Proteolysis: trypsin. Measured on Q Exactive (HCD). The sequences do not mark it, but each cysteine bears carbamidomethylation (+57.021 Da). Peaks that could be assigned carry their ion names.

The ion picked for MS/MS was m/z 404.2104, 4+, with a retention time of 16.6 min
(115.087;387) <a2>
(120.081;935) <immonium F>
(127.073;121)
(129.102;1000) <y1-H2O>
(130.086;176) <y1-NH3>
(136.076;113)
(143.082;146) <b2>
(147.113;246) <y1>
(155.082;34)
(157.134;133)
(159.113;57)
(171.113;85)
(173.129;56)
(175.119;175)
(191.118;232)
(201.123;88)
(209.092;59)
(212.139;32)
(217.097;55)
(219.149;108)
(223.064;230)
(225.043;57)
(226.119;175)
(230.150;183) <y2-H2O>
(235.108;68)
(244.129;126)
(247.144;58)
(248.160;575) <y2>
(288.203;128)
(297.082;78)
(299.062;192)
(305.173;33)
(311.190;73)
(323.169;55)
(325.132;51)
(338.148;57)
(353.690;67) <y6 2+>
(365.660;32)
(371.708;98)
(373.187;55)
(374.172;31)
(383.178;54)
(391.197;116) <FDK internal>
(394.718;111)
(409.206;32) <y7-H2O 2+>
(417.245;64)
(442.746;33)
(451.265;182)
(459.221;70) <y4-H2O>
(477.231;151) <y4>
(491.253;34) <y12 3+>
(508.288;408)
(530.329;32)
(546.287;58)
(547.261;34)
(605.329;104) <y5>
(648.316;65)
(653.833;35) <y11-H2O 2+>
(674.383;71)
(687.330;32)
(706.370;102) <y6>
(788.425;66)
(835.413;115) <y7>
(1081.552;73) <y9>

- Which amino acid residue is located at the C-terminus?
  Lysine (K)

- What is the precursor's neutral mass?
  Subtract 1.00728 from the m/z and multiply the result by 4: 1612.812 Da.

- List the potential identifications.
  AAFDKFVETKNDTK
Chance of being right: 0.99

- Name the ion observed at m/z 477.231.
  What appears at m/z 477.231 is y4, namely the last 4 residues (NDTK), charge 1+.

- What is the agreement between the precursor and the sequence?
  +1.7 ppm, based on a calculated m/z of 404.2097.

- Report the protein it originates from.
  Pyruvate:ferredoxin oxidoreductase (nifJ, C7GD83), residues 915 to 928.